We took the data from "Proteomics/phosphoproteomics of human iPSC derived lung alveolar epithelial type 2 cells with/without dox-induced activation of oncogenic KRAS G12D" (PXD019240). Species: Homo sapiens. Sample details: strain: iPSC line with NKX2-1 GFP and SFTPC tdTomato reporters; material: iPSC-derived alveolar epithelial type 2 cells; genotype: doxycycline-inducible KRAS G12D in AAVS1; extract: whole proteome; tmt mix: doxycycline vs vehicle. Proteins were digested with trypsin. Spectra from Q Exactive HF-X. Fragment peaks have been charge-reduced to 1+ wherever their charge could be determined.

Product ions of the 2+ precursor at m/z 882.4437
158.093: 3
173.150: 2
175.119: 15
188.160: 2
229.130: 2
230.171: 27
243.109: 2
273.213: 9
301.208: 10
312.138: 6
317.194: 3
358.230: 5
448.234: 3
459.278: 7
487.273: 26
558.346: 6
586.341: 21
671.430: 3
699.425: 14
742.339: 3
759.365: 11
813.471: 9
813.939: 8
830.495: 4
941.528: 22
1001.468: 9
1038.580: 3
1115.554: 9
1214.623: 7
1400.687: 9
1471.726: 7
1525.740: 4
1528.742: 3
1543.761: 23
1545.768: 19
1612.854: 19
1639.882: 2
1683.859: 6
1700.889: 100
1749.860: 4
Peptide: [TMT6plex]-AGEVINQPM[Oxidation]MMAAR, 50%; or [TMT6plex]-AGEVINQPMM[Oxidation]MAAR, 45%
Organism: Homo sapiens | Precursor neutral mass: 1762.873 Da
Fragment assignments, taking the likeliest candidate:
whole tag 230.171
b3 487.273
b7 941.528
b4 586.341
y1 175.119
b5 699.425
y7-64 759.365
b1 301.208
y9-64 1001.468
b6 813.471
a1 273.213
a3 459.278
a4 558.346
b2 358.230
b8 1038.580
y4 448.234
a5 671.430
y3 317.194
y1-17 158.093
y2-17 229.130